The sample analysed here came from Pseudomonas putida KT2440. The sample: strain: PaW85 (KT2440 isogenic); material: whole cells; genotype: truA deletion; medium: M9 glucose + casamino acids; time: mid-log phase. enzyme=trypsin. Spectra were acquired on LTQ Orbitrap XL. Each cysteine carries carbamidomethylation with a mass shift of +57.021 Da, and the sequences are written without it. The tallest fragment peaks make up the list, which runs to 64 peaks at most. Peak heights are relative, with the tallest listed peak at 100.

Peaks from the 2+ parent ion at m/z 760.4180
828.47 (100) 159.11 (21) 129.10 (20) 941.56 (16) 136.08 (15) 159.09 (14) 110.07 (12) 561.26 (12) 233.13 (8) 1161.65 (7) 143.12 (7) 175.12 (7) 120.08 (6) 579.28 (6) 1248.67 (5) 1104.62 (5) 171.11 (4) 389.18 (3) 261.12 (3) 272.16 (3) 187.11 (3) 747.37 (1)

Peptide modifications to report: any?
No modifications to list.

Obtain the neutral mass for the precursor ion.
Subtract 1.00728 from the m/z and multiply the result by 2: 1518.821 Da.

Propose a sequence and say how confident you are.
GLTSGYIPMGGVIVR (99%)

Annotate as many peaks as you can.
[(136.08, "imm. Y"), (143.12, "a2"), (171.11, "b2"), (175.12, "y1"), (272.16, "b3"), (561.26, "b6-18"), (579.28, "b6"), (828.47, "y8"), (941.56, "y9"), (1104.62, "y10"), (1161.65, "y11"), (1248.67, "y12")]

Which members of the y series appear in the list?
y1, y8, y9, y10, y11 and y12.

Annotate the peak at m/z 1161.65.
The ion y11 gives the peak at m/z 1161.65; it corresponds to the last 11 residues (GYIPMGGVIVR), charge 1+.

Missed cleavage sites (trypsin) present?
None.

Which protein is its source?
Polyamine:pyruvate transaminase (spuC-II, Q88CJ8), residues 290 to 304 (other genes whose proteins hold it: 1).